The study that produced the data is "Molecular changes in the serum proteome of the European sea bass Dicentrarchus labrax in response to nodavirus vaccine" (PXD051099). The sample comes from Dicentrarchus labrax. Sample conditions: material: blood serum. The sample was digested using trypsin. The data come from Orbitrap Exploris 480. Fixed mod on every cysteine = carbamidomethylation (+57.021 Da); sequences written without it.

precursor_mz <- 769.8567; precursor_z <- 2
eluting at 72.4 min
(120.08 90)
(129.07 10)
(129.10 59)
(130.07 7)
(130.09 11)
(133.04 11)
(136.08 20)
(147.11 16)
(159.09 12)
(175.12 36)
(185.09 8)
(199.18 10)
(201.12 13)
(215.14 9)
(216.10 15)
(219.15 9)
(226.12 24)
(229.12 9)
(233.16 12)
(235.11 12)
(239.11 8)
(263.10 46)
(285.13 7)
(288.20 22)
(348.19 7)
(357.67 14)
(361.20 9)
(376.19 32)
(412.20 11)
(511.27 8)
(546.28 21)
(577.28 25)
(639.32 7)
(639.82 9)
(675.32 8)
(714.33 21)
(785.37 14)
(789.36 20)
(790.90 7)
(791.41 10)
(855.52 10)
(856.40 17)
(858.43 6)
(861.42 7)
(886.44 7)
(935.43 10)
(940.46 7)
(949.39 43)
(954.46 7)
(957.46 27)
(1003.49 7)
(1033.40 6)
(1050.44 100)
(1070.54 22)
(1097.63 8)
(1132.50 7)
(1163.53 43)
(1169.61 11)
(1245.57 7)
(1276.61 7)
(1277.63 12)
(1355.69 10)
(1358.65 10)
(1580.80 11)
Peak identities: y1 (175.12) | y2 (361.20) | y4 (546.28) | y5 (675.32) | y6 (789.36) | y7 (949.39) | y9 (1163.53) | y10 (1276.61) | b2 (263.10) | b3 (376.19) | a2 (235.11) | a3 (348.19) | internal DI-CO (201.12) | internal LT (215.14) | internal DI (229.12) | imm. F (120.08) | imm. C(cam) (133.04) | imm. W (159.09)
Top hit: FDILTCNEGQWR, 99%
Molecular formula: C67H99N19O21S
Theoretical neutral mass: 1537.6984 Da
Error: +0.3 ppm
Bonds covered: 8 of 11
From protein: Sushi domain-containing protein (A0A8C4NNZ1)
Taxon: Dicentrarchus labrax
Observed mass: 1537.699 Da